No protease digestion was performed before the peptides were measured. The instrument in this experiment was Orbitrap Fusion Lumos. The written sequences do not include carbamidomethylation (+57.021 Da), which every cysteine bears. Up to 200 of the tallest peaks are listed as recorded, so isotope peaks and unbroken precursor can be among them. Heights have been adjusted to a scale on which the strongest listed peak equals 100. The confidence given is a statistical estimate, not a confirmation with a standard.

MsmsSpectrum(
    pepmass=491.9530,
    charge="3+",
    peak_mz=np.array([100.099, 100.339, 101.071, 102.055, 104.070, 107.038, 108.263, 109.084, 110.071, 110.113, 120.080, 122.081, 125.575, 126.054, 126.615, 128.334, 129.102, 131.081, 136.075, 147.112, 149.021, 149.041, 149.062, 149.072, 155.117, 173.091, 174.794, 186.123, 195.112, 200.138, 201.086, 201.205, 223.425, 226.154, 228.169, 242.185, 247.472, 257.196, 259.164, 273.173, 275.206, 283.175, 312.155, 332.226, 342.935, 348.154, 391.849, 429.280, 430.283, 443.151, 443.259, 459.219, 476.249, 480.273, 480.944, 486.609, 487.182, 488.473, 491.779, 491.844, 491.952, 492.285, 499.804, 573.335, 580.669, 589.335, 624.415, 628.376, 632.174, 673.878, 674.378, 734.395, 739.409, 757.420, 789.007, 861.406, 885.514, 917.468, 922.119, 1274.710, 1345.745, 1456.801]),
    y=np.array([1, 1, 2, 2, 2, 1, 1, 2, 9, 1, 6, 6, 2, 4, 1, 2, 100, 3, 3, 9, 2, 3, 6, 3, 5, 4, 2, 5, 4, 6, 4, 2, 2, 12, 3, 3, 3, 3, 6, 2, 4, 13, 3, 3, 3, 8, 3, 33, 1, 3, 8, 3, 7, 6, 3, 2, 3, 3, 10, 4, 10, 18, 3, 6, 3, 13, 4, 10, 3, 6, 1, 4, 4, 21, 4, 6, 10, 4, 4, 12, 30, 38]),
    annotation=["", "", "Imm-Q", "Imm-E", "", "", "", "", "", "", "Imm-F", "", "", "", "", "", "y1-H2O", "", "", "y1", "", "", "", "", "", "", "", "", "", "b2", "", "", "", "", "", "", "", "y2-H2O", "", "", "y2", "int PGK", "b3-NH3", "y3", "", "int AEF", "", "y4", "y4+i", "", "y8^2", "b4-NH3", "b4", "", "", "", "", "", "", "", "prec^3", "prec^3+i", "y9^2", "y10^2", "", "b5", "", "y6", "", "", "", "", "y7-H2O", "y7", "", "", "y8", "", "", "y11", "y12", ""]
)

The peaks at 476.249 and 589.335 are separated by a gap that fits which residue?
For a gap of 113.086, the match is leucine or isoleucine (L/I), with residue mass 113.084.

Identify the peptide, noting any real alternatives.
- KAEFIKEAQPGKK | confident

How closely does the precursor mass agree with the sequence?
The theoretical m/z is 491.9523, which gives an error of +1.4 ppm.